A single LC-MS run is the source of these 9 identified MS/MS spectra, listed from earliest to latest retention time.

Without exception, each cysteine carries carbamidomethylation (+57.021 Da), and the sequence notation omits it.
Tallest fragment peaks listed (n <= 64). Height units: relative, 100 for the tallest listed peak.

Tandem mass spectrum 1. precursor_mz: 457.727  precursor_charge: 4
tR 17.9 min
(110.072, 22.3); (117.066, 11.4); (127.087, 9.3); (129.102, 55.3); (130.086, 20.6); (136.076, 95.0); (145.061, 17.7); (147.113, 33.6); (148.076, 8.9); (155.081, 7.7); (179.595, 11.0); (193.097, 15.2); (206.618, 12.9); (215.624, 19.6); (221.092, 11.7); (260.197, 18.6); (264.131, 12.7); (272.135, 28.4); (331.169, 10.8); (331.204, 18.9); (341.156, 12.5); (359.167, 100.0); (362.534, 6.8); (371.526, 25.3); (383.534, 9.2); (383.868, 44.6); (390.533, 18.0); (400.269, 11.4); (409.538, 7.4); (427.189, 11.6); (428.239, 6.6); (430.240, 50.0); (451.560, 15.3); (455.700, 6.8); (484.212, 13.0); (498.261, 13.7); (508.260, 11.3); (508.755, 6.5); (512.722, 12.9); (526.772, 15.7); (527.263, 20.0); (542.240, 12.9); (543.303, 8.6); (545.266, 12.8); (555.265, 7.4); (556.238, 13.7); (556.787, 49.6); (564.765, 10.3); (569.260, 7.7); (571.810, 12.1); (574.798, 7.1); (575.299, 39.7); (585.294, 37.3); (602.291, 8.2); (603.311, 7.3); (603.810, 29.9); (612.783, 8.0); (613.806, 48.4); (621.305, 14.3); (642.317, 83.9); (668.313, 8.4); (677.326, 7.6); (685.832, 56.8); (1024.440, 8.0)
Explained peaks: 147.113 y1 | 260.197 y2 | 428.239 y7²⁺ | 508.260 y8²⁺ | 556.787 y9²⁺ | 371.526 y9³⁺ | 585.294 y10²⁺ | 390.533 y10³⁺ | 613.806 y11²⁺ | 409.538 y11³⁺ | 642.317 y12²⁺ | 685.832 y13²⁺ | 272.135 b2 | 359.167 b3 | 545.266 b5 | 602.291 b6 | 129.102 y1-H2O | 130.086 y1-NH3 | 677.326 y13-NH3²⁺ | 341.156 b3-H2O | 527.263 b5-H2O | 264.131 b5-H2O²⁺ | 331.169 a3 | 117.066 SG-CO internal | 127.087 GP-CO internal | 145.061 SG internal | 155.081 GP internal | 110.072 imm(H)
Best match: RDSVSGGGPCTNRSHIK (very strong)
Matched intensity: 55%
Cleavages seen: 11 of 16
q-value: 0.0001
Protein: Glutamate receptor ionotropic, NMDA 2B (GRIN2B, Q13224)
Protein positions: 1164-1180
Measured neutral mass: 1826.879 Da
Order not shown by the fragments: R1-D2, T11-H15

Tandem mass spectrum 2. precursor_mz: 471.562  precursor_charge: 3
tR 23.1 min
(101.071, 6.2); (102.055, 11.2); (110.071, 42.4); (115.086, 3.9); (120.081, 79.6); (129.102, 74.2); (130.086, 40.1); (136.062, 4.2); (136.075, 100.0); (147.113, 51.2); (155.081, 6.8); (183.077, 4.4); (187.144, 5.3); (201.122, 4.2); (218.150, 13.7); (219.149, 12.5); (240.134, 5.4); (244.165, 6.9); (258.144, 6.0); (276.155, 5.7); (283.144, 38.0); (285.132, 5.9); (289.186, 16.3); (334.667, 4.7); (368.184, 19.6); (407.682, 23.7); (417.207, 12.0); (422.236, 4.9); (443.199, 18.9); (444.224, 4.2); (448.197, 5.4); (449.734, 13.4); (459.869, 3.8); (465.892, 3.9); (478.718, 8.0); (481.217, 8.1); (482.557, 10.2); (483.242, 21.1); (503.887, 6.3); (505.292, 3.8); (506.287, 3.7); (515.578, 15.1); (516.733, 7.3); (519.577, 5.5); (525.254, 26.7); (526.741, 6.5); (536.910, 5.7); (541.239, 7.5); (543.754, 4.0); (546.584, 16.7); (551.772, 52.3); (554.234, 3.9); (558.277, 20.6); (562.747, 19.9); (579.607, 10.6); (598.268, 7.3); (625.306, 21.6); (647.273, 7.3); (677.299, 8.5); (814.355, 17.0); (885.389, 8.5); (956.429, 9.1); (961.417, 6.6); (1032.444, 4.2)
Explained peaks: 147.113 y1 | 218.150 y2 | 289.186 y3 | 483.242 y9²⁺ | 551.772 y10²⁺ | 368.184 y10³⁺ | 625.306 y11²⁺ | 417.207 y11³⁺ | 448.197 b3 | 562.747 b9²⁺ | 598.268 b10²⁺ | 129.102 y1-H2O | 130.086 y1-NH3 | 201.122 y2-NH3 | 554.234 b9-NH3²⁺ | 283.144 a2 | 285.132 FH internal | 110.071 imm(H) | 120.081 imm(F) | 136.075 imm(Y)
Best match: YFHARGNYDAAK (very strong)
Matched intensity: 62%
Cleavages seen: 6 of 11
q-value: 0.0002
Measured neutral mass: 1411.664 Da
Order not shown by the fragments: A4-D9

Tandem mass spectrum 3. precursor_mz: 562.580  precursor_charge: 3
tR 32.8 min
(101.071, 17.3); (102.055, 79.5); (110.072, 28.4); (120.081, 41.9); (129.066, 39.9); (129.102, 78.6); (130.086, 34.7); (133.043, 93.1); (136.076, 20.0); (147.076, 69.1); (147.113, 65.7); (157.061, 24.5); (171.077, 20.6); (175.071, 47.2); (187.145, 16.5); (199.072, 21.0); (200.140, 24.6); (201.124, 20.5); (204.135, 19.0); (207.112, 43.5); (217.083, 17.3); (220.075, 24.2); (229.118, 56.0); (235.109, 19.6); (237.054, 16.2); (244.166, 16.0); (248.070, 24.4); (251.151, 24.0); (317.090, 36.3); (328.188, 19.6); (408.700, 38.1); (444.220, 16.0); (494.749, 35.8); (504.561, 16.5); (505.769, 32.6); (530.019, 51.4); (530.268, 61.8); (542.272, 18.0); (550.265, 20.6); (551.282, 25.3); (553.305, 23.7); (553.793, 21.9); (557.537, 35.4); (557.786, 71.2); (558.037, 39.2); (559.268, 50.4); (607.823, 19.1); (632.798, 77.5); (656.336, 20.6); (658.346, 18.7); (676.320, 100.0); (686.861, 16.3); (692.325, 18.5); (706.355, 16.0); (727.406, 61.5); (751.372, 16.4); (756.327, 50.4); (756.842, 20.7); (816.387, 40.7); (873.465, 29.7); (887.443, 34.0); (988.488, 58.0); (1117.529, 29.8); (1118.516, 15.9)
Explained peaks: 147.113 y1 | 727.406 y6 | 887.443 y7 | 444.220 y7²⁺ | 988.488 y8 | 494.749 y8²⁺ | 1117.529 y9 | 559.268 y9²⁺ | 632.798 y10²⁺ | 676.320 y11²⁺ | 756.327 y12²⁺ | 504.561 y12³⁺ | 175.071 b2 | 129.102 y1-H2O | 130.086 y1-NH3 | 229.118 y4-NH3²⁺ | 550.265 y9-H2O²⁺ | 157.061 b2-H2O | 317.090 b3-H2O | 147.076 a2 | 207.112 SF-CO internal | 220.075 SC-CO internal | 235.109 SF internal | 248.070 SC internal | 102.055 imm(E) | 120.081 imm(F) | 133.043 imm(C(cam))
Best match: SSCSFETCPRPTEK (very strong)
Matched intensity: 57%
Cleavages seen: 8 of 13
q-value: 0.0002
Protein: Myosin phosphatase Rho-interacting protein (MPRIP, Q6WCQ1)
Protein positions: 501-514
Measured neutral mass: 1684.718 Da
Order not shown by the fragments: P9-E13

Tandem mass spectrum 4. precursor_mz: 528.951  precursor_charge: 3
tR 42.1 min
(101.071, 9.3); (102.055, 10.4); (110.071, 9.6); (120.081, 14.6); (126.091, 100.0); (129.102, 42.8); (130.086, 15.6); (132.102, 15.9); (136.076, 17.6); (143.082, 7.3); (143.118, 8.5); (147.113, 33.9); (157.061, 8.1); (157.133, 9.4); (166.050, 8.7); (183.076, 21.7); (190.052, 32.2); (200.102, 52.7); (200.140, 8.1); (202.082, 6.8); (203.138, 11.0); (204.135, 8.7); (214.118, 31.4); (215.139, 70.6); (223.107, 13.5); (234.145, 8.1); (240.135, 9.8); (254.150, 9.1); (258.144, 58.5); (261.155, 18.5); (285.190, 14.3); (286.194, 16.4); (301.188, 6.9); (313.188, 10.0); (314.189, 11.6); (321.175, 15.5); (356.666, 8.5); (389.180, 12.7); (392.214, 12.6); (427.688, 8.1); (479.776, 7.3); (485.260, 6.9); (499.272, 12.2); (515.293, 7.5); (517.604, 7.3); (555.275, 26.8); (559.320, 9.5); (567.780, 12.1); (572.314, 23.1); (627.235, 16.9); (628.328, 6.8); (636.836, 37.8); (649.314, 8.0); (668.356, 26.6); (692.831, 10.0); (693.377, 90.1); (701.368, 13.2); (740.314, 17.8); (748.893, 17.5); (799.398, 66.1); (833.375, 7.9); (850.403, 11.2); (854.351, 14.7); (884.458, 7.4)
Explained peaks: 147.113 y1 | 204.135 y2 | 261.155 y3 | 479.776 y9²⁺ | 515.293 y10²⁺ | 572.314 y11²⁺ | 636.836 y12²⁺ | 693.377 y13²⁺ | 200.102 b2 | 313.188 b3 | 485.260 b9²⁺ | 129.102 y1-H2O | 130.086 y1-NH3 | 628.328 y12-NH3²⁺ | 748.893 y14-NH3²⁺ | 183.076 b2-NH3 | 285.190 a3 | 101.071 imm(Q) | 102.055 imm(E)
Best match: AQLENASRVNIQGGK (very strong)
Matched intensity: 35%
Cleavages seen: 9 of 14
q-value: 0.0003
Protein: Band 4.1-like protein 4B (EPB41L4B, Q9H329)
Protein positions: 615-629
Measured neutral mass: 1583.831 Da
Order not shown by the fragments: A1-Q2, S7-V9, N10-Q12

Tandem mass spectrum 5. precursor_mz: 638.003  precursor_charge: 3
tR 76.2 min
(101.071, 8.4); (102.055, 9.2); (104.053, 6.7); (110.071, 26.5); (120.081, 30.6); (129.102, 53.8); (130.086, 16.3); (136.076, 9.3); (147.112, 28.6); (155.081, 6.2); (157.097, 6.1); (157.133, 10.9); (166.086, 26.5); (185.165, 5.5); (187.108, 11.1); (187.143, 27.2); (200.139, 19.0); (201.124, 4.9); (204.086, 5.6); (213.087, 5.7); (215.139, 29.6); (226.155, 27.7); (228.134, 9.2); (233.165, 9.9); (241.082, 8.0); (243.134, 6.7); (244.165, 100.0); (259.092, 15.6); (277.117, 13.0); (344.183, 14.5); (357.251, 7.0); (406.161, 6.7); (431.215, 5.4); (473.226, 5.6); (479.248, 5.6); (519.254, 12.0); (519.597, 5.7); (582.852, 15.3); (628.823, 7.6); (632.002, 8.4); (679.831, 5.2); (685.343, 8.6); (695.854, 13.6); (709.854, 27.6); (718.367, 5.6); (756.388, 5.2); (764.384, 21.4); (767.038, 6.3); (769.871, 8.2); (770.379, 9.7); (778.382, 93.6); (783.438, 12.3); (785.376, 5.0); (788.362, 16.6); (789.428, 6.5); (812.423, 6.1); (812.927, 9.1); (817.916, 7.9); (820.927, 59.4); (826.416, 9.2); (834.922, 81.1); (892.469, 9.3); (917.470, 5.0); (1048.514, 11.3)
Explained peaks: 147.112 y1 | 244.165 y2 | 357.251 y3 | 582.852 y10²⁺ | 709.854 b12²⁺ | 778.382 b13²⁺ | 834.922 b14²⁺ | 129.102 y1-H2O | 130.086 y1-NH3 | 226.155 y2-H2O | 817.916 y14-NH3²⁺ | 769.871 b13-NH3²⁺ | 233.165 a2 | 632.002 precursor-H2O³⁺ | 201.124 SL internal | 215.139 LE-CO internal | 243.134 LE internal | 102.055 imm(E) | 110.071 imm(H) | 120.081 imm(F) | 770.379 b13-NH3²⁺ M+1
Best match: FLENEDRRSASLHLPK (strong)
Matched intensity: 56%
Cleavages seen: 5 of 15
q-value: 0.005
Protein: Alpha-1-antitrypsin (SERPINA1, P01009)
Protein positions: 299-314
Measured neutral mass: 1910.987 Da
Order not shown by the fragments: F1-D6, R7-L12

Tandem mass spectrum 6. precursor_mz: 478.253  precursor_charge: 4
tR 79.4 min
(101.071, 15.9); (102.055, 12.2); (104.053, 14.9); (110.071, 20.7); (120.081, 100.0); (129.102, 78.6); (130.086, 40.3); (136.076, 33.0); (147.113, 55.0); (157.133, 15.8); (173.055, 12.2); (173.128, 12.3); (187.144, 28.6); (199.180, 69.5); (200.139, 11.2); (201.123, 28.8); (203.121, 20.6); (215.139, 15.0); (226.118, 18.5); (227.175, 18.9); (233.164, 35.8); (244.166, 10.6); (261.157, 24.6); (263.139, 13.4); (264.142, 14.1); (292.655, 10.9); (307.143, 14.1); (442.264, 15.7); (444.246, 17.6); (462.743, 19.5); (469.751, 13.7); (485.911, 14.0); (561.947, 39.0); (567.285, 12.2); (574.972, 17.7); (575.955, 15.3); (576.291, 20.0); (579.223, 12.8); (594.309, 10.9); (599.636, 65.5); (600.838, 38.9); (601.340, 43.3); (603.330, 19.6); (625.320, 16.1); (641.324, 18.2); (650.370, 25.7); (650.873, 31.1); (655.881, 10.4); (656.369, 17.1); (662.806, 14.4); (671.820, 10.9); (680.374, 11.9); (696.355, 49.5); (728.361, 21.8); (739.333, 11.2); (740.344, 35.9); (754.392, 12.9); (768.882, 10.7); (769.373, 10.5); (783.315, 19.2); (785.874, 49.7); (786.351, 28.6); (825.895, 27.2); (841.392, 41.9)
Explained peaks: 147.113 y1 | 261.157 y2 | 671.820 y11²⁺ | 728.361 y12²⁺ | 485.911 y12³⁺ | 785.874 y13²⁺ | 561.947 y14³⁺ | 599.636 y15³⁺ | 227.175 b2 | 129.102 y1-H2O | 130.086 y1-NH3 | 601.340 b10-H2O²⁺ | 199.180 a2 | 101.071 imm(Q) | 102.055 imm(E) | 110.071 imm(H)
Best match: ILLDLQRTHEDESVNK (very strong)
Matched intensity: 36%
Cleavages seen: 7 of 15
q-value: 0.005
Protein: Inositol hexakisphosphate and diphosphoinositol-pentakisphosphate kinase 1 (PPIP5K1, Q6PFW1)
Protein positions: 798-813
Measured neutral mass: 1908.983 Da
Order not shown by the fragments: Q6-V14

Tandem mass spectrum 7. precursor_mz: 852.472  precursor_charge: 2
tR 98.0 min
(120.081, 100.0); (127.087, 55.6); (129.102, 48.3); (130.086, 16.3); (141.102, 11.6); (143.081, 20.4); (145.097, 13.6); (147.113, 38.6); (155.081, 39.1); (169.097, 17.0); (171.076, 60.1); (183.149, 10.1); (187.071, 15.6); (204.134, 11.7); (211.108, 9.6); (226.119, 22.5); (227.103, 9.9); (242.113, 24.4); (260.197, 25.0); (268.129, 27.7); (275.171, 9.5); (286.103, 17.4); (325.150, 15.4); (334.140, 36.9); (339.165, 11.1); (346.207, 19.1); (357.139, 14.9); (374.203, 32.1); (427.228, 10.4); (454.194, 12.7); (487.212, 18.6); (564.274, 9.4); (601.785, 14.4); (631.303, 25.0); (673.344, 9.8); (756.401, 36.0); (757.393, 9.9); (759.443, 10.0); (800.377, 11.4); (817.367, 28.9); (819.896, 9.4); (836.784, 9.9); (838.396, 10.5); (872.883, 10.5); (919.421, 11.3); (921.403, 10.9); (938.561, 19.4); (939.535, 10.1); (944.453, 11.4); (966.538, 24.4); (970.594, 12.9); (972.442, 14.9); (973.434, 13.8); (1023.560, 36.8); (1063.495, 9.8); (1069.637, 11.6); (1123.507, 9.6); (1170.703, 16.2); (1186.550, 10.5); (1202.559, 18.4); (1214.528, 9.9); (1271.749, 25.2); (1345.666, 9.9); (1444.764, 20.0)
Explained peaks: 147.113 y1 | 260.197 y2 | 970.594 y9 | 1069.637 y10 | 1170.703 y11 | 1271.749 y12 | 759.443 y14²⁺ | 187.071 b2 | 334.140 b3 | 1345.666 b13 | 673.344 b13²⁺ | 1444.764 b14 | 129.102 y1-H2O | 130.086 y1-NH3 | 120.081 imm(F)
Best match: GEFVTTVQQRGAAVIK (very strong)
Matched intensity: 31%
Cleavages seen: 9 of 15
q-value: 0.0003
Protein: Malate dehydrogenase, cytoplasmic (MDH1, P40925)
Protein positions: 221-236
Measured neutral mass: 1702.929 Da
Order not shown by the fragments: G1-E2, Q8-A13

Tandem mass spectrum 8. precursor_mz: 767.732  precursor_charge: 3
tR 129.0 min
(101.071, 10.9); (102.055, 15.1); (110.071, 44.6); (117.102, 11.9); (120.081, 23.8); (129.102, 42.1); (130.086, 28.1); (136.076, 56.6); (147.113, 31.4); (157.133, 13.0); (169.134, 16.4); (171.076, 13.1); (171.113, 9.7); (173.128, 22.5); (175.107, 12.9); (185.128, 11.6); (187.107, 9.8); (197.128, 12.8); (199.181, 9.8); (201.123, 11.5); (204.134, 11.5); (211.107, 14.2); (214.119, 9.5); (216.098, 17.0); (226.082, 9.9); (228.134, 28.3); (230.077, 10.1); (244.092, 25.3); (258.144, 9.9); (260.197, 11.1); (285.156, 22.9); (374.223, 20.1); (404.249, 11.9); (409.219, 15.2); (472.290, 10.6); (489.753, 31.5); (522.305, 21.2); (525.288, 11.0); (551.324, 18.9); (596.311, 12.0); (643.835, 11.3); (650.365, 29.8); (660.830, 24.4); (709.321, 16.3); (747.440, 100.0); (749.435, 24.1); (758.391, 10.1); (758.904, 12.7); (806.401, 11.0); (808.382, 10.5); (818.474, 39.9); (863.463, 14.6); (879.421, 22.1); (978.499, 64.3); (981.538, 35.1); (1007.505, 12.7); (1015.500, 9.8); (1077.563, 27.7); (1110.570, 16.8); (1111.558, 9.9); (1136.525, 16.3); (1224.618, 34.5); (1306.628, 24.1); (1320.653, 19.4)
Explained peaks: 147.113 y1 | 404.249 y3 | 551.324 y4 | 747.440 y6 | 374.223 y6²⁺ | 818.474 y7 | 981.538 y8 | 1110.570 y9 | 1224.618 y10 | 409.219 b4 | 522.305 b5 | 650.365 b6 | 749.435 b7 | 863.463 b8 | 978.499 b9 | 489.753 b9²⁺ | 1077.563 b10 | 596.311 b11²⁺ | 1320.653 b12 | 660.830 b12²⁺ | 129.102 y1-H2O | 130.086 y1-NH3 | 258.144 y2-H2O | 169.134 PV-CO internal | 173.128 TV-CO internal | 197.128 PV internal | 201.123 TV internal | 214.119 VN internal | 216.098 NE-CO internal | 226.082 NE-H2O internal | 228.134 QV internal | 230.077 ND internal | 244.092 NE internal | 472.290 PVFK internal | 101.071 imm(Q) | 102.055 imm(E) | 110.071 imm(H) | 120.081 imm(F) | 136.076 imm(Y)
Best match: ATVHIQVNDVNEYAPVFKEK (very strong)
Matched intensity: 75%
Cleavages seen: 14 of 19
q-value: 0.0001
Protein: Calsyntenin-1 (CLSTN1, O94985)
Protein positions: 148-167
Measured neutral mass: 2300.174 Da
Order not shown by the fragments: A1-H4, P15-V16, K18-E19

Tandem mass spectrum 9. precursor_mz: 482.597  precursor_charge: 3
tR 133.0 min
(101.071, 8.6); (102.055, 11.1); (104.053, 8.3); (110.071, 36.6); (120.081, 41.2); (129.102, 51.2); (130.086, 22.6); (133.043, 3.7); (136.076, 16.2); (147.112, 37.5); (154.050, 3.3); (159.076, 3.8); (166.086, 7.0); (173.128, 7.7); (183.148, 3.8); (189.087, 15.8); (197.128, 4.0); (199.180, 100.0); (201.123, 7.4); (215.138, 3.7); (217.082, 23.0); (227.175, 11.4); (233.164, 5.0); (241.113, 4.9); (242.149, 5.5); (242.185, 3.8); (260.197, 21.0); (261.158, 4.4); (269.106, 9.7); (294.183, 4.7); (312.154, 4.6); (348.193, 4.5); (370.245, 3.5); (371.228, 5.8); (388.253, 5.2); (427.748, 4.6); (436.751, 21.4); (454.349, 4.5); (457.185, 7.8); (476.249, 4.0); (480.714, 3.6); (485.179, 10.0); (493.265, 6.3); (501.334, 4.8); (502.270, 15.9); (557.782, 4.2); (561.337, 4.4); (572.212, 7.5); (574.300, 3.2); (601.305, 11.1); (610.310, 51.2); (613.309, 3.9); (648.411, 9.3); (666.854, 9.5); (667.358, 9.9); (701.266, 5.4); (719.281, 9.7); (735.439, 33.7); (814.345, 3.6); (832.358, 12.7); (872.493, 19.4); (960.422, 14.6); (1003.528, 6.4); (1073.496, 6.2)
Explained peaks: 147.112 y1 | 260.197 y2 | 388.253 y3 | 501.334 y4 | 648.411 y5 | 735.439 y6 | 872.493 y7 | 436.751 y7²⁺ | 1003.528 y8 | 502.270 y8²⁺ | 610.310 y10²⁺ | 666.854 y11²⁺ | 227.175 b2 | 574.300 b5 | 129.102 y1-H2O | 130.086 y1-NH3 | 242.185 y2-H2O | 370.245 y3-H2O | 371.228 y3-NH3 | 427.748 y7-H2O²⁺ | 493.265 y8-H2O²⁺ | 557.782 y9-H2O²⁺ | 601.305 y10-H2O²⁺ | 199.180 a2 | 173.128 IS-CO internal | 189.087 SE-CO internal | 201.123 IS internal | 217.082 SE internal | 233.164 FI-CO internal | 241.113 MH-CO internal | 242.149 IQ internal | 261.158 FI internal | 269.106 MH internal | 348.193 SFI internal | 476.249 SFIQ internal | 485.179 SEMH internal | 101.071 imm(Q) | 102.055 imm(E) | 104.053 imm(M) | 110.071 imm(H) | 120.081 imm(F) | 667.358 y11²⁺ M+1
Best match: LISEMHSFIQIK (very strong)
Matched intensity: 83%
Cleavages seen: 10 of 11
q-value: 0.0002
Protein: Gamma-interferon-inducible protein 16 (IFI16, Q16666)
Protein positions: 378-389
Measured neutral mass: 1444.769 Da
Order not shown by the fragments: S3-E4

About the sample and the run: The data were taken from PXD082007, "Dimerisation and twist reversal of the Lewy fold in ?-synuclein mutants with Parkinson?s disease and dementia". The sample originates from Homo sapiens. Sample details: material: brain; extract: sarkosyl-insoluble fraction; method: label-free LC-MS/MS, Q Exactive Plus. The digest was prepared with trypsin. Fragmentation type: HCD.